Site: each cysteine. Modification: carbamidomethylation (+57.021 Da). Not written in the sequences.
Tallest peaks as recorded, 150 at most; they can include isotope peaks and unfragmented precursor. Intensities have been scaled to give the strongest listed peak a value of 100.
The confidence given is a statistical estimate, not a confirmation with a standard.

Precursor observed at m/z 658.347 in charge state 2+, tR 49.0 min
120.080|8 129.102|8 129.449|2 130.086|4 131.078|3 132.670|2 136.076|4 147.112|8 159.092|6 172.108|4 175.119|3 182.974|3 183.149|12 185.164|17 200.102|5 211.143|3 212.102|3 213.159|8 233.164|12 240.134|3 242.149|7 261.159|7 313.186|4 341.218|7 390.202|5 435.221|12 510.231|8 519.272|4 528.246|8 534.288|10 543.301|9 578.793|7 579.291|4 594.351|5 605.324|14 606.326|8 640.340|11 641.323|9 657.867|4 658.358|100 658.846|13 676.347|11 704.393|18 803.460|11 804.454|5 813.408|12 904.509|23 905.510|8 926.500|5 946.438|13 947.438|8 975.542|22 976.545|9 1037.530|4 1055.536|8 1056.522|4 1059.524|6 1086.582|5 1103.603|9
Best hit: FLEIHGETIEK
ID confidence: 99%
PTMs: none
Elemental formula: C60H94N14O19
Calculated monoisotopic mass: 1314.6820 Da
Share of listed intensity explained: 19%
Backbone bonds with an ion: 5 of 10
Protein's organism: Homo sapiens
Stretches of unproven order: F1-L2, G6-E10
Assignments: 120.080 imm(F), 129.102 y1-H2O, 130.086 y1-NH3, 147.112 y1, 233.164 a2, 261.159 b2, 390.202 b3, 519.272 y9-H2O(2+), 640.340 b5, 676.347 y6, 813.408 y7, 926.500 y8, 1037.530 y9-H2O, 1055.536 y9
Likely interfering peptide: VLQATVVAVGSGSK, charge 2, m/z 658.38; its peaks: 213.159 b2, 341.218 b3, 435.221 y5, 534.288 y6, 605.324 y7, 704.393 y8, 803.460 y9, 904.509 y10, 975.542 y11, 1103.603 y12

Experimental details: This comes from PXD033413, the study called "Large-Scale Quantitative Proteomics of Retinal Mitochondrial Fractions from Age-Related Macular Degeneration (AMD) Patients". This one is from Homo sapiens. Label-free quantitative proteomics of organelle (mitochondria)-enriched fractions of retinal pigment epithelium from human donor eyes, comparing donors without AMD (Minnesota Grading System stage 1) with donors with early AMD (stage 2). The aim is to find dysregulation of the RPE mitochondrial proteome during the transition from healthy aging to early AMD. Sample conditions: material: retinal pigment epithelium, organelle-enriched fraction; clinical group: no AMD (Minnesota Grading System stage 1). The peptides result from digestion with trypsin. Measurements were performed with Orbitrap Fusion Lumos as the instrument.